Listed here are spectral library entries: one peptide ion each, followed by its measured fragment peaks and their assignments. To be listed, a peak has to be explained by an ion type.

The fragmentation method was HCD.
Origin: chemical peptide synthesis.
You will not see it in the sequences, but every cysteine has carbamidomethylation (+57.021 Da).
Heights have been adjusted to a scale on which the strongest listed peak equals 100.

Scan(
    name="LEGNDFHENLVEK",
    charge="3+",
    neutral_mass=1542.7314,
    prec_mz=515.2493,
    ions={
    147.113: (1, "y(1)"),
    215.138: (17, "a(2)"),
    243.133: (16, "b(2)"),
    276.154: (1, "y(2)"),
    508.262: (9, "y(8)^2"),
    509.247: (4, "parent-18^3"),
    509.579: (4, "parent-17^3"),
    529.226: (2, "b(5)"),
    565.776: (1, "y(9)^2"),
    622.794: (2, "y(10)^2"),
    642.305: (1, "y(11)-18^2"),
    642.794: (3, "y(11)-17^2"),
    651.307: (100, "y(11)^2"),
    706.823: (11, "y(12)-18^2"),
    715.828: (42, "y(12)^2"),
    731.395: (2, "y(6)"),
    868.443: (1, "y(7)")
}
)
Confidence in the match: 99%

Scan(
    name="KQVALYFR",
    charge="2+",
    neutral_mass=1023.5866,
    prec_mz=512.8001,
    ions={
    120.080: (4, "F immonium"),
    129.113: (4, "R immonium"),
    136.075: (4, "Y immonium"),
    175.119: (12, "y(1)"),
    200.137: (4, "internal QV-28"),
    228.134: (5, "internal QV"),
    239.150: (13, "b(2)-18"),
    240.134: (31, "b(2)-17"),
    257.161: (10, "b(2)"),
    322.188: (4, "y(2)"),
    338.218: (4, "b(3)-18"),
    339.201: (8, "b(3)-17"),
    356.230: (10, "b(3)"),
    427.265: (5, "b(4)"),
    448.759: (3, "y(7)^2"),
    485.251: (14, "y(3)"),
    503.788: (47, "parent-18^2"),
    504.288: (82, "parent-17^2"),
    598.332: (15, "y(4)"),
    669.371: (49, "y(5)"),
    768.439: (100, "y(6)"),
    850.477: (3, "b(7)"),
    879.469: (7, "y(7)-17"),
    896.497: (87, "y(7)")
}
)
Confidence in the match: 99%

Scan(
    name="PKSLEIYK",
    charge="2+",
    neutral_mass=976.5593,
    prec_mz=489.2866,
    ions={
    129.102: (100, "y(1)-18"),
    130.086: (11, "y(1)-17"),
    136.076: (8, "Y immonium"),
    147.113: (18, "y(1)"),
    226.155: (14, "b(2)"),
    292.165: (2, "y(2)-18"),
    310.176: (17, "y(2)"),
    330.166: (14, "internal SLE"),
    423.260: (6, "y(3)"),
    440.760: (8, "y(7)^2"),
    443.247: (7, "internal SLEI"),
    480.286: (7, "parent-18^2"),
    552.305: (4, "y(4)"),
    555.315: (4, "b(5)"),
    650.381: (2, "b(6)-18"),
    665.386: (4, "y(5)"),
    668.403: (5, "b(6)"),
    734.408: (5, "y(6)-18"),
    752.418: (48, "y(6)"),
    880.514: (22, "y(7)")
}
)
Confidence in the match: 99%

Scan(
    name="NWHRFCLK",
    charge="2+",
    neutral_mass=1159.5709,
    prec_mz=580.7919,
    ions={
    110.071: (11, "H immonium"),
    120.080: (9, "F immonium"),
    129.102: (100, "y(1)-18"),
    130.086: (33, "y(1)-17"),
    147.113: (52, "y(1)"),
    159.091: (17, "W immonium"),
    260.196: (18, "y(2)"),
    273.134: (49, "a(2)"),
    284.100: (10, "b(2)-17"),
    301.129: (10, "b(2)"),
    420.229: (7, "y(3)"),
    422.222: (9, "y(6)-17^2"),
    430.731: (37, "y(6)^2"),
    438.188: (7, "b(3)"),
    451.194: (32, "b(6)^2"),
    507.742: (10, "b(7)^2"),
    508.243: (12, "b(7)^2 iso1"),
    523.775: (22, "y(7)^2"),
    567.293: (10, "y(4)"),
    571.783: (24, "parent-18^2"),
    572.283: (54, "parent-17^2"),
    594.293: (11, "b(4)"),
    706.361: (6, "y(5)-17"),
    723.394: (26, "y(5)"),
    741.356: (6, "b(5)"),
    843.439: (8, "y(6)-17"),
    860.457: (70, "y(6)"),
    901.388: (11, "b(6)"),
    986.479: (22, "a(7)"),
    1014.471: (13, "b(7)")
}
)
Confidence in the match: 99%

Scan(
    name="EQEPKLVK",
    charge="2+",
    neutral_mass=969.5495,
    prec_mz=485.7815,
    ions={
    129.102: (40, "y(1)-18"),
    130.086: (32, "y(1)-17"),
    147.113: (53, "y(1)"),
    226.155: (31, "internal PK"),
    227.102: (1, "internal EP"),
    228.169: (3, "y(2)-18"),
    230.114: (2, "a(2)"),
    240.098: (72, "b(2)-18"),
    241.079: (12, "b(2)-17"),
    246.181: (17, "y(2)"),
    258.108: (16, "b(2)"),
    292.710: (10, "y(5)^2"),
    337.189: (3, "internal EPK-18"),
    339.239: (11, "internal PKL"),
    341.256: (3, "y(3)-18"),
    348.226: (11, "y(6)-18^2"),
    355.197: (2, "internal EPK"),
    359.265: (15, "y(3)"),
    369.140: (11, "b(3)-18"),
    387.152: (3, "b(3)"),
    412.255: (11, "y(7)-18^2"),
    412.748: (17, "y(7)-17^2"),
    421.263: (3, "y(7)^2"),
    438.307: (29, "internal PKLV"),
    466.198: (1, "b(4)-18"),
    476.776: (100, "parent-18^2"),
    584.413: (88, "y(5)"),
    594.290: (4, "b(5)-18"),
    612.304: (1, "b(5)"),
    695.448: (21, "y(6)-18"),
    696.433: (6, "y(6)-17"),
    697.390: (2, "a(6)"),
    707.372: (24, "b(6)-18"),
    713.455: (30, "y(6)"),
    725.384: (5, "b(6)"),
    806.441: (14, "b(7)-18"),
    841.510: (1, "y(7)")
}
)
Confidence in the match: 99%

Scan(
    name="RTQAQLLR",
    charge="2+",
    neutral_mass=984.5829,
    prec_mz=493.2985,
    ions={
    112.087: (14, "R-17 immonium"),
    157.108: (11, "y(1)-18"),
    158.092: (17, "y(1)-17"),
    175.119: (88, "y(1)"),
    199.181: (4, "internal LL-28"),
    200.101: (3, "internal QA"),
    227.176: (2, "internal LL"),
    229.128: (2, "b(4)^2"),
    230.114: (2, "internal TQ"),
    241.130: (4, "b(2)-17"),
    271.176: (10, "y(2)-17"),
    284.646: (3, "b(5)-17^2"),
    288.203: (4, "y(2)"),
    293.159: (7, "b(5)^2"),
    313.189: (2, "internal AQL"),
    349.704: (2, "b(6)^2"),
    369.188: (2, "b(3)-17"),
    384.262: (3, "y(3)-17"),
    386.213: (5, "b(3)"),
    401.286: (5, "y(3)"),
    429.208: (2, "internal TQAQ"),
    429.260: (3, "a(4)"),
    440.226: (4, "b(4)-17"),
    457.250: (11, "b(4)"),
    484.295: (17, "parent-18^2"),
    484.786: (100, "parent-17^2"),
    512.318: (2, "y(4)-17"),
    529.342: (4, "y(4)"),
    557.316: (5, "a(5)"),
    568.284: (15, "b(5)-17"),
    585.310: (36, "b(5)"),
    600.385: (11, "y(5)"),
    670.400: (23, "a(6)"),
    680.385: (2, "b(6)-18"),
    681.368: (14, "b(6)-17"),
    698.395: (34, "b(6)"),
    728.442: (15, "y(6)"),
    783.484: (29, "a(7)"),
    794.452: (5, "b(7)-17"),
    811.480: (21, "b(7)"),
    829.489: (30, "y(7)")
}
)
Confidence in the match: 99%